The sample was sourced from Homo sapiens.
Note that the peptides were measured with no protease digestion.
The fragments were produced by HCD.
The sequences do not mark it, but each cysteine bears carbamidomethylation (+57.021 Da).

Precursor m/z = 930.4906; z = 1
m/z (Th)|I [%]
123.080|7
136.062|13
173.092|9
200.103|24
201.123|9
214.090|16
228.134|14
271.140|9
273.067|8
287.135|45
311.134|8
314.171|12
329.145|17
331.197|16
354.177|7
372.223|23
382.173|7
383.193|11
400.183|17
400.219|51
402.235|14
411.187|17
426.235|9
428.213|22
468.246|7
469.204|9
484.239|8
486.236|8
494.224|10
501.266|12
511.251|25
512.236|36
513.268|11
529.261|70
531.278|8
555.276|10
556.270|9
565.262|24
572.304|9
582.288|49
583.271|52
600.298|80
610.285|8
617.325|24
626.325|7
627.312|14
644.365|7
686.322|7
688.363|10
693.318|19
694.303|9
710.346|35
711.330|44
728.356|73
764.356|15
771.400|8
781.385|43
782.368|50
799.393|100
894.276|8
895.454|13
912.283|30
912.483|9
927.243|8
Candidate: TANLEAQAL
Confidence: 95%
Modified residues: none; Molecular formula: C39H67N11O15; Theoretical neutral mass: 929.4818 Da; Precursor error: +1.6 ppm; Intensity explained: 74%; Order taken from the database: T1-A2
Ion assignments: b2 (173.092), internal-AQ (200.103), internal-NL (228.134), internal-AQA (271.140), b3 (287.135), internal-EAQ-18 (311.134), internal-LEA (314.171), internal-EAQ (329.145), y3 (331.197), a4 (372.223), b4-17 (383.193), internal-EAQA (400.183), b4 (400.219), y4 (402.235), internal-ANLE (428.213), a5 (501.266), b5-18 (511.251), b5-17 (512.236), y5-18 (513.268), b5 (529.261), y5 (531.278), a6 (572.304), b6-18 (582.288), b6-17 (583.271), b6 (600.298), y6 (644.365), b7-18 (710.346), b7-17 (711.330), b7 (728.356), a8 (771.400), b8-18 (781.385), b8-17 (782.368), b8 (799.393), prec-18 (912.483)